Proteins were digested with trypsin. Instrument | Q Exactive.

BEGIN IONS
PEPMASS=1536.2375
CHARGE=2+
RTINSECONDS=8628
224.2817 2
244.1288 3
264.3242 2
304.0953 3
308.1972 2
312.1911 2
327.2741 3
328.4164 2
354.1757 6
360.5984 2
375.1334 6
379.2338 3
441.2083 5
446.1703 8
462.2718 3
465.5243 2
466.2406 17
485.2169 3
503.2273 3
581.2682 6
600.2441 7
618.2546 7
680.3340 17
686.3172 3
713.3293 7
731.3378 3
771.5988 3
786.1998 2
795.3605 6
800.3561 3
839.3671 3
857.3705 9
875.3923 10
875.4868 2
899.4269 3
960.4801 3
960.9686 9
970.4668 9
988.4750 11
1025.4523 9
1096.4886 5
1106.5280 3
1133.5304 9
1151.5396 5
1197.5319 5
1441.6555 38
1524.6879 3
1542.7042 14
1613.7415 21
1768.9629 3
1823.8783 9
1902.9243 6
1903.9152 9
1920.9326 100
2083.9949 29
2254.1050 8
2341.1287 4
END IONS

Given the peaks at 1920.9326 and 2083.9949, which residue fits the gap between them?
The interval measures 163.0623 and matches tyrosine (Y), residue mass 163.0633.

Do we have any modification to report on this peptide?
No, none to report.

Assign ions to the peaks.
466.2406 -> y3; 581.2682 -> y4; 680.3340 -> y5; 795.3605 -> y6; 1025.4523 -> y8; 1096.4886 -> y9; 1197.5319 -> y10; 1441.6555 -> y12; 1542.7042 -> y13; 1613.7415 -> y14; 1823.8783 -> y16; 1920.9326 -> y17; 960.9686 -> y17++; 2083.9949 -> y18; 2254.1050 -> y20; 2341.1287 -> y21; 244.1288 -> b3; 503.2273 -> b6; 618.2546 -> b7; 731.3378 -> b8; 875.3923 -> b10; 988.4750 -> b11; 1151.5396 -> b12; 1524.6879 -> y13-H2O; 1902.9243 -> y17-H2O; 1903.9152 -> y17-NH3; 354.1757 -> b5-H2O; 485.2169 -> b6-H2O; 600.2441 -> b7-H2O; 713.3293 -> b8-H2O; 800.3561 -> b9-H2O; 970.4668 -> b11-H2O; 1133.5304 -> b12-H2O; 960.4801 -> a11; 304.0953 -> int. GMD; 308.1972 -> int. PPI; 375.1334 -> int. AGMD; 379.2338 -> int. PPIA

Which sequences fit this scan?
TAAAGMDLSGIYPPIATPFTATEDVDYQR
Confidence: 0.99

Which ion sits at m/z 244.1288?
m/z 244.1288 is assigned as b3, that is, the first 3 residues (TAA), charge 1+.

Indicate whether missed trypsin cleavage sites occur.
Missed sites: 0.

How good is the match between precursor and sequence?
The computed m/z is 1536.2370; the error is therefore +0.4 ppm.